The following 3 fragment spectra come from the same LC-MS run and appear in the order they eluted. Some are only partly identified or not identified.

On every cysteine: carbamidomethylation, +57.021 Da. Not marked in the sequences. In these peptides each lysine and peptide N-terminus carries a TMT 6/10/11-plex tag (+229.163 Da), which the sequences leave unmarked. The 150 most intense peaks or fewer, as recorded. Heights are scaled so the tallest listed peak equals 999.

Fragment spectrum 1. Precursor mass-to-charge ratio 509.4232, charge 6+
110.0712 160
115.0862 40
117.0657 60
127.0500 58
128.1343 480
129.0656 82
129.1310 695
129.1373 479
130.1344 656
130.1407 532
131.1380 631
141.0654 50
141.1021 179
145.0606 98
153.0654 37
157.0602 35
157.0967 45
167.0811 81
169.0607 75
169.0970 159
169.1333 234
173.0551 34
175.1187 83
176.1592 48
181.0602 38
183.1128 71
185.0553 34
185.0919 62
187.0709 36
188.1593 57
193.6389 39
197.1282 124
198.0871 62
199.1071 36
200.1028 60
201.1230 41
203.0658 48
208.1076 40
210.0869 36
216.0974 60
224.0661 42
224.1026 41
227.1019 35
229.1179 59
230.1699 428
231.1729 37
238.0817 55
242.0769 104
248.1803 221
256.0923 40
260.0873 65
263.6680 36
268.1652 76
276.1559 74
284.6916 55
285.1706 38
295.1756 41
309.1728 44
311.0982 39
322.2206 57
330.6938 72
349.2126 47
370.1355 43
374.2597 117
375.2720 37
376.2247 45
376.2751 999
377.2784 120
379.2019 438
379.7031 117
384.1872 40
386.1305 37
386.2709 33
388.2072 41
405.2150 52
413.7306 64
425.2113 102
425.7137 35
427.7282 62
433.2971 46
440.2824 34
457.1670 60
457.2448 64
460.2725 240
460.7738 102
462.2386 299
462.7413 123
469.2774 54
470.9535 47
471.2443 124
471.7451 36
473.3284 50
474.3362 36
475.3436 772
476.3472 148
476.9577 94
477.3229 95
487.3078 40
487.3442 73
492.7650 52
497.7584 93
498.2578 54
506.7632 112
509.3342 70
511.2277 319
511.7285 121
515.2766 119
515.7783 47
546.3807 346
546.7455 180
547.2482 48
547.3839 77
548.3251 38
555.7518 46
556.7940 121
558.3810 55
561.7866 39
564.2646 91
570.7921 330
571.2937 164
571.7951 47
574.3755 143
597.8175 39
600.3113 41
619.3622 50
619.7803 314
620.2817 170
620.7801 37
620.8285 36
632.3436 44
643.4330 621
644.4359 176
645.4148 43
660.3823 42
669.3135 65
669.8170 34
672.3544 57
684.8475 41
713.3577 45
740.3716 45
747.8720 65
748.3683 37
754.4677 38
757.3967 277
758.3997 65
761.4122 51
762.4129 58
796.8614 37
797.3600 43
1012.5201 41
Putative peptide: RACAS(+79.97)PSAQVEGSPVAGSDGSQPAVK
How sure: confident
Modifications: phosphorylation on S5; Error: +1.9 ppm; Protein: Leucine-rich repeat and WD repeat-containing protein 1 (LRWD1, Q9UFC0); Residues: 247-272; Protein's organism: Homo sapiens; Neutral mass: 3050.496 Da
Peak annotations: 117.0657: internal GS-CO | 127.0500: internal GS-H2O | 128.1343: reporter ion | 129.0656: internal AG | 129.1310: reporter ion | 129.1373: reporter ion | 130.1344: reporter ion | 130.1407: reporter ion | 131.1380: reporter ion | 141.1021: internal PA-CO | 145.0606: internal GS | 157.0967: internal PS-CO | 167.0811: internal PS-H2O | 169.0607: internal EG-H2O | 169.0970: internal PA | 169.1333: internal PV-CO | 173.0551: internal DG | 185.0553: internal SD-H2O | 185.0919: internal PS | 187.0709: internal EG | 193.6389: b1++ | 197.1282: internal PV | 198.0871: internal SQ-H2O | 200.1028: internal AQ | 201.1230: internal VE-CO | 203.0658: internal SD | 216.0974: internal SQ | 229.1179: internal VE | 230.1699: tag ion | 231.1729: tag ion M+1 | 242.0769: internal GSD-H2O | 260.0873: internal GSD | 268.1652: internal PVA | 309.1728: b3++ | 322.2206: y4++ | 376.2751: y1+ | 377.2784: y1+ M+1 | 379.2019: b5-H3PO4++ | 379.7031: b5-H3PO4++ M+1 | 384.1872: internal PSAQ | 386.2709: b1+ | 427.7282: b6-H3PO4++ | 440.2824: b2-NH3+ | 471.2443: b7-H3PO4++ | 471.7451: b7-H3PO4++ M+1 | 475.3436: y2+ | 476.3472: y2+ M+1 | 506.7632: b8-H3PO4++ | 511.2277: b7-H2O++ | 511.7285: b7-H2O++ M+1 | 546.3807: y3+ | 546.7455: b8-H2O++ | 547.2482: b8-H2O++ M+1 | 547.3839: y3+ M+1 | 555.7518: b8++ | 570.7921: b9-H3PO4++ | 571.2937: b9-H3PO4++ M+1 | 571.7951: b9-H3PO4++ M+2 | 600.3113: b3-NH3+ | 619.7803: b9++ | 620.2817: b9++ M+1 | 620.7801: b9++ M+2 | 643.4330: y4+ | 644.4359: y4+ M+1 | 669.3135: b10++ | 669.8170: b10++ M+1 | 684.8475: b11-H3PO4++ | 713.3577: b12-H3PO4++ | 754.4677: y5-NH3+ | 757.3967: b5-H3PO4+ | 758.3997: b5-H3PO4+ M+1 | 796.8614: b13-H2O++ | 797.3600: b13-H2O++ M+1 | 1012.5201: b8-H3PO4+

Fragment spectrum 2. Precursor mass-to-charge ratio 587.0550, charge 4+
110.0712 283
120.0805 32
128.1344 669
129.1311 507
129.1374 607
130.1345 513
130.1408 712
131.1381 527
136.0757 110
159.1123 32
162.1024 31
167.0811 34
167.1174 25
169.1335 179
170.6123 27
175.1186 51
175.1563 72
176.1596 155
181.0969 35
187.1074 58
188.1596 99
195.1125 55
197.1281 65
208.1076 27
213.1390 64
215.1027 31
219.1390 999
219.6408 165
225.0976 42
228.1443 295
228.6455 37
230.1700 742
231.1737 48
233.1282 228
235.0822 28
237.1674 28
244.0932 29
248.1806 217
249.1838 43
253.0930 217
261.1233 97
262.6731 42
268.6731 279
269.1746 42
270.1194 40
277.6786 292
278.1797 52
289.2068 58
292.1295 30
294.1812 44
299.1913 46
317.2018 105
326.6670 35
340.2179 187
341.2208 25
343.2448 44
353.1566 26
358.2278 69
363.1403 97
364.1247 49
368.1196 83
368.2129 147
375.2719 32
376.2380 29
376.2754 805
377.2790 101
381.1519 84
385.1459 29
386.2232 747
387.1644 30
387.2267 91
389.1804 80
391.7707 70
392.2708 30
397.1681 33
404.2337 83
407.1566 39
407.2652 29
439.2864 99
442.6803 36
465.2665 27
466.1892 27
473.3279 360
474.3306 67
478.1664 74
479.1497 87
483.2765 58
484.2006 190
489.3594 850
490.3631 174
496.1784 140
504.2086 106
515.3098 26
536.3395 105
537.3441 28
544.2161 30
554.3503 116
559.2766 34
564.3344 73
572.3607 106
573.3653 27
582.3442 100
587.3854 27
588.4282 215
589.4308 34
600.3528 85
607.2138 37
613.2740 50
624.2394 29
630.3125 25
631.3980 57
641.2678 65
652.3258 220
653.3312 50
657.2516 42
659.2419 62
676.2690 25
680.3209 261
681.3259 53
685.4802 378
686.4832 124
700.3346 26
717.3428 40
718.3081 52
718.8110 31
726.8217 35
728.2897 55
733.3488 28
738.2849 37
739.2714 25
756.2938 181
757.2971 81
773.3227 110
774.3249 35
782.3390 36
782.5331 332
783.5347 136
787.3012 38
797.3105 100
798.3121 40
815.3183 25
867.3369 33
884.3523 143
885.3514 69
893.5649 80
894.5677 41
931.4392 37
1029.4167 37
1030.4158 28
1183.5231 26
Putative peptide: SS(+79.97)PVPYQDHDQPPVLK
How sure: probable
Close rivals: S(+79.97)SPVPYQDHDQPPVLK (unlikely)
Localization is not certain.
Modifications: phosphorylation on S2; Error: +1.7 ppm; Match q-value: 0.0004; Protein: Histone-lysine N-methyltransferase, H3 lysine-79 specific (DOT1L, Q8TEK3); Residues: 1152-1167; Protein's organism: Homo sapiens; Neutral mass: 2344.191 Da
Peak annotations, assuming the first: 110.0712: H immonium | 128.1344: reporter ion | 129.1311: reporter ion | 129.1374: reporter ion | 130.1345: reporter ion | 130.1408: reporter ion | 131.1381: reporter ion | 136.0757: Y immonium | 230.1700: tag ion | 231.1737: tag ion M+1 | 289.2068: a1+ | 294.1812: internal PVP | 317.2018: b1+ | 343.2448: y4++ | 364.1247: internal S(+79.97)PV | 368.1196: internal DHD | 376.2754: y1+ | 377.2790: y1+ M+1 | 381.1519: internal QDH | 386.2232: b2-H3PO4+ | 387.2267: b2-H3PO4+ M+1 | 389.1804: internal PYQ | 391.7707: y5++ | 392.2708: y5++ M+1 | 407.1566: internal YQD | 407.2652: internal PPVL | 466.1892: b2-H2O+ | 483.2765: b3-H3PO4+ | 484.2006: b2+ | 489.3594: y2+ | 490.3631: y2+ M+1 | 496.1784: internal QDHD | 504.2086: internal PYQD | 544.2161: internal YQDH | 582.3442: b4-H3PO4+ | 641.2678: internal PYQDH | 652.3258: a4+ | 653.3312: a4+ M+1 | 680.3209: b4+ | 681.3259: b4+ M+1 | 685.4802: y4+ | 686.4832: y4+ M+1 | 700.3346: internal PVPYQD | 718.3081: b10++ | 718.8110: b10++ M+1 | 733.3488: b11-H3PO4++ | 756.2938: internal PYQDHD | 757.2971: internal PYQDHD M+1 | 782.3390: b11++ | 782.5331: y5+ | 783.5347: y5+ M+1 | 893.5649: y6-NH3+ | 894.5677: y6-NH3+ M+1 | 1183.5231: b8+

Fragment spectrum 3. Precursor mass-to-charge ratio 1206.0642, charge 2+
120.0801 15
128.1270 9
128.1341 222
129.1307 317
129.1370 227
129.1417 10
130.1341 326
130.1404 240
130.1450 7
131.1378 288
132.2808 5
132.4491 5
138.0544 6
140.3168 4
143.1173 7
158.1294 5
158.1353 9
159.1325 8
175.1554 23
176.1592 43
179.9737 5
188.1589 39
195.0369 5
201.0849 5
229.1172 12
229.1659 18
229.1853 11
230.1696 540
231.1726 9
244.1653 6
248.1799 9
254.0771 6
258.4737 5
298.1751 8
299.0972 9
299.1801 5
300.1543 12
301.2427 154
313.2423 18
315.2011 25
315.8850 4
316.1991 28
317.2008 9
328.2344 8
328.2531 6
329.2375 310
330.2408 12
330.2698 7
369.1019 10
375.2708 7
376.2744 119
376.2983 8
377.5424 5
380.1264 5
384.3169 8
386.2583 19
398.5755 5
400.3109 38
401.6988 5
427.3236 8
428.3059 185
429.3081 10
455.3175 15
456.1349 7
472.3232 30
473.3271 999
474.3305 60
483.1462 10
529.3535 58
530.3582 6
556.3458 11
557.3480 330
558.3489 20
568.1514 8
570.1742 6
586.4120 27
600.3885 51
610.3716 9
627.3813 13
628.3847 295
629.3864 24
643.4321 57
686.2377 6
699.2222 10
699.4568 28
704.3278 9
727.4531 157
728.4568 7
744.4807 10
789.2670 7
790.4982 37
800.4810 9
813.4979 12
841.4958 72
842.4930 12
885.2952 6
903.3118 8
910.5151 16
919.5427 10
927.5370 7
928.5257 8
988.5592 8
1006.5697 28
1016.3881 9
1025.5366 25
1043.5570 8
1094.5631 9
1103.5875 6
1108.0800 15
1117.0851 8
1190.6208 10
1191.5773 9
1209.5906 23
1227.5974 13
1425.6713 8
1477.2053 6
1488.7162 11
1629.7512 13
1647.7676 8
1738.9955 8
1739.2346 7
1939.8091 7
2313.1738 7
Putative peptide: VVEAVNS(+79.97)DS(+79.97)DSEFGIPK
How sure: possible
Close rivals: VVEAVNS(+79.97)DSDS(+79.97)EFGIPK (unlikely); VVEAVNSDS(+79.97)DS(+79.97)EFGIPK (unlikely)
Localization is not certain.
Protein: DNA topoisomerase 2-beta (TOP2B, Q02880); Residues: 1516-1532; Protein's organism: Homo sapiens; Neutral mass: 2410.114 Da
Peak annotations, assuming the first: 120.0801: F immonium | 128.1270: reporter ion | 128.1341: reporter ion | 129.1307: reporter ion | 129.1370: reporter ion | 129.1417: reporter ion | 130.1341: reporter ion | 130.1404: reporter ion | 130.1450: reporter ion | 131.1378: reporter ion | 201.0849: internal EA | 229.1172: internal VE | 230.1696: tag ion | 231.1726: tag ion M+1 | 300.1543: internal VEA | 301.2427: a1+ | 329.2375: b1+ | 330.2408: b1+ M+1 | 376.2744: y1+ | 400.3109: a2+ | 428.3059: b2+ | 429.3081: b2+ M+1 | 455.3175: y2-H2O+ | 473.3271: y2+ | 474.3305: y2+ M+1 | 529.3535: a3+ | 530.3582: a3+ M+1 | 557.3480: b3+ | 558.3489: b3+ M+1 | 586.4120: y3+ | 600.3885: a4+ | 610.3716: b4-H2O+ | 628.3847: b4+ | 629.3864: b4+ M+1 | 643.4321: y4+ | 699.4568: a5+ | 727.4531: b5+ | 728.4568: b5+ M+1 | 790.4982: y5+ | 813.4979: a6+ | 841.4958: b6+ | 842.4930: b6+ M+1 | 910.5151: b7-H3PO4+ | 919.5427: y6+ | 988.5592: y7-H2O+ | 1006.5697: y7+ | 1025.5366: b8-H3PO4+ | 1103.5875: y8-H2O+ | 1190.6208: y9-H3PO4+

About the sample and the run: The analysed material came from Homo sapiens. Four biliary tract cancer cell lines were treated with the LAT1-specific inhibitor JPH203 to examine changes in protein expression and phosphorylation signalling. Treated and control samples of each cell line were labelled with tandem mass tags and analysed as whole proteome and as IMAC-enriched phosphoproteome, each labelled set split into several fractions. Sample details: strain: KKU-100; material: biliary tract cancer cells; extract: IMAC phosphopeptide enrichment. Protease used: trypsin. MS used: Q Exactive.